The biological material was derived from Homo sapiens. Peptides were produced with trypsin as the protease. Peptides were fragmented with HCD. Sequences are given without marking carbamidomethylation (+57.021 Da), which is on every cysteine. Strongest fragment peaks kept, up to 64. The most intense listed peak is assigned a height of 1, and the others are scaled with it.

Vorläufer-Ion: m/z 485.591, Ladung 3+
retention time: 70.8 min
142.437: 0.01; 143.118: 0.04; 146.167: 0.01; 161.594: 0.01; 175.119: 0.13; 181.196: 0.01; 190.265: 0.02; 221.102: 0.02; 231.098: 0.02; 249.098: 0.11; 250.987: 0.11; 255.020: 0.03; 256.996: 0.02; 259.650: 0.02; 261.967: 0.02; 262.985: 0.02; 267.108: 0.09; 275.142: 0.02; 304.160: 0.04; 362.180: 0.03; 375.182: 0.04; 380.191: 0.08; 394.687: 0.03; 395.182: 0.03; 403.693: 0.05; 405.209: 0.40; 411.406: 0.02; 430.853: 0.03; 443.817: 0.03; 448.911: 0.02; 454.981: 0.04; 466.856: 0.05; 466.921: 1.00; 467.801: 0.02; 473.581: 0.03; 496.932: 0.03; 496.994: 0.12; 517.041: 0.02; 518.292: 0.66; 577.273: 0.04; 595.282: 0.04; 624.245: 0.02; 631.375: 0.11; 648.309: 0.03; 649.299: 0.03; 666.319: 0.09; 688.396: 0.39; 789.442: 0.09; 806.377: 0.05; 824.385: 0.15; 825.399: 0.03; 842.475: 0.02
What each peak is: {"y1": 175.12, "internal TE": 231.10, "b2-H2O": 249.10, "y4++": 259.65, "b2": 267.11, "y2": 304.16, "b3-H2O": 362.18, "b7-H2O++": 375.18, "b3": 380.19, "b8-H2O++": 403.69, "y3": 405.21, "y4": 518.29, "b5-H2O": 577.27, "b5": 595.28, "y5": 631.38, "b6-H2O": 648.31, "b6": 666.32, "y6": 688.40, "y7": 789.44, "b8-H2O": 806.38, "b8": 824.39, "y8-H2O": 842.48}
Rank 1: EHLSQATGILTER
Estimated confidence: almost certain
Also possible: none
Share of listed intensity explained: 58%
Source protein: Lysozyme g-like protein 2 (LYG2, Q86SG7)
Organism: Homo sapiens
Residues the ladder does not order: E1-H2, S4-Q5